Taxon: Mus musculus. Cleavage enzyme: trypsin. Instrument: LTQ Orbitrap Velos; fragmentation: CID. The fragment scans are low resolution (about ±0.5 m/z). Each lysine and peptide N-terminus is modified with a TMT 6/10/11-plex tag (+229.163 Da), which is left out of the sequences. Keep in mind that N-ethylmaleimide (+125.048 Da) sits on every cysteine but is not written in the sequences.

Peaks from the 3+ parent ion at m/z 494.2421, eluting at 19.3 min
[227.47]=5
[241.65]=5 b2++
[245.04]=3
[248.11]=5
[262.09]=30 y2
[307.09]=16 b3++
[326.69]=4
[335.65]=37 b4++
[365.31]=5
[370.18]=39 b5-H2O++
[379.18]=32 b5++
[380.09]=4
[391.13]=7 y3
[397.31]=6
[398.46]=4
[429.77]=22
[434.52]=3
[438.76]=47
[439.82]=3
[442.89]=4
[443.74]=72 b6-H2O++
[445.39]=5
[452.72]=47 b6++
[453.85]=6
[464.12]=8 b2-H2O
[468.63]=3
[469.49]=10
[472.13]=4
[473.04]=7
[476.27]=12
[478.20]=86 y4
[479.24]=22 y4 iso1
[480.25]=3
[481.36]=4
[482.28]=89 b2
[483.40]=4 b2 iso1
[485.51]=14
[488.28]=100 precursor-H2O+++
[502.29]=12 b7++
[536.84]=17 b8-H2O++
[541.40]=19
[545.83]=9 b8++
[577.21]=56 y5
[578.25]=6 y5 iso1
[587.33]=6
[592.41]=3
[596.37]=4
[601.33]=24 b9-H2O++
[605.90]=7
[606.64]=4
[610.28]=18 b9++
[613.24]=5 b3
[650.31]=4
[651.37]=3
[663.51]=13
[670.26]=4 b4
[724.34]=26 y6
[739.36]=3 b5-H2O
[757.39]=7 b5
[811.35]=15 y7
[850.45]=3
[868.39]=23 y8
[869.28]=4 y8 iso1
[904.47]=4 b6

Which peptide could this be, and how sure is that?
DHMGSFVSESR
Estimated confidence: 0.99
Alternatives: n/a

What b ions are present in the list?
b2, b3, b4, b5, b6, b7, b8 and b9.